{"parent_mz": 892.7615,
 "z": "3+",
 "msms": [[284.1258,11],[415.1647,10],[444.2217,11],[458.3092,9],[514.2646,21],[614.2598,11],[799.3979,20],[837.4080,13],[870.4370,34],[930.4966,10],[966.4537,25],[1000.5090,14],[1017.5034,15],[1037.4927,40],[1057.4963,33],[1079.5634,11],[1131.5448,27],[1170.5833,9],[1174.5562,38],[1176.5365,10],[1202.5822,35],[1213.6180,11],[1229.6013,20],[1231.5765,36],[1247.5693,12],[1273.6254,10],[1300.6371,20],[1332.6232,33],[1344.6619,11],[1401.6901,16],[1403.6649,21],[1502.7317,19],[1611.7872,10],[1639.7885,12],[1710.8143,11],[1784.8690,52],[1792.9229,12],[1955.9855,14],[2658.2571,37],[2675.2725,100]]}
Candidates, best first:
1. RLEDGLDAFNAAATGHAEEAEFSVR, 0.99
Mods: none | Formula: C114H174N34O41 | Error: +1.9 ppm | Share of listed intensity explained: 50% | Bond coverage: 13 of 24 | Source protein: Acetyltransferase (SRIMR7_27680, A0ABY3Z6K4) | Location: 27-51 | Protein's organism: Streptomyces rimosus | Precursor neutral mass: 2675.263 Da
Fragment assignments: 514.26 b4; 799.40 b7; 837.41 y7; 870.44 b8; 966.45 y8; 1017.50 b9; 1037.49 y9; 1131.54 b10; 1174.56 y10; 1202.58 b11; 1231.58 y11; 1273.63 b12; 1332.62 y12; 1344.66 b13; 1403.66 y13; 1502.73 b15; 1611.79 a16; 1639.79 b16; 1710.81 b17

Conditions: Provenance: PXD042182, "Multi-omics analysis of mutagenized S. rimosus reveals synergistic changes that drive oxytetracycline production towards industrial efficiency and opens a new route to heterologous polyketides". Sample from Streptomyces rimosus subsp. rimosus. The sample: material: cells. For digestion, trypsin was used. Run on Q Exactive HF. Charge deconvolution was applied to those fragments whose charge was readable.